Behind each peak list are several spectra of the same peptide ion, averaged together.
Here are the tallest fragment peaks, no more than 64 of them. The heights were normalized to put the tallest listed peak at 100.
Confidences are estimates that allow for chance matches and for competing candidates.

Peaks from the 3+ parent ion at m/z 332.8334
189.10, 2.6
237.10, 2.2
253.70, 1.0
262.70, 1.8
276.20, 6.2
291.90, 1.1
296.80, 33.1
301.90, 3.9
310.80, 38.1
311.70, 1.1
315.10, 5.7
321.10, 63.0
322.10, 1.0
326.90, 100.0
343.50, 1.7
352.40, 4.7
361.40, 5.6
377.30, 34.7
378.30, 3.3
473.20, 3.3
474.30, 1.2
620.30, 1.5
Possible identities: {"SRNDFTTR": "good"}
Modified residues: none
Formula: C40H65N15O15
Calculated mass: 995.4785 Da
Matched intensity: 64%
Protein's organism: Gallus gallus
Order not fixed by the main ion series: S1-D4, T7-R8
Fragment matches:
189.10: y3(2+)
237.10: b4(2+)
276.20: y2
301.90: b5-H2O(2+)
310.80: b5(2+)
326.90: precursor-H2O(3+)
352.40: b6-H2O(2+)
361.40: b6(2+)
377.30: y3 or y6(2+)
473.20: b4
474.30: b4 M+1
620.30: b5

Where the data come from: In terms of species, the sample is from Gallus gallus. Fragmentation by CID. Fragment m/z values are accurate only to about 0.5.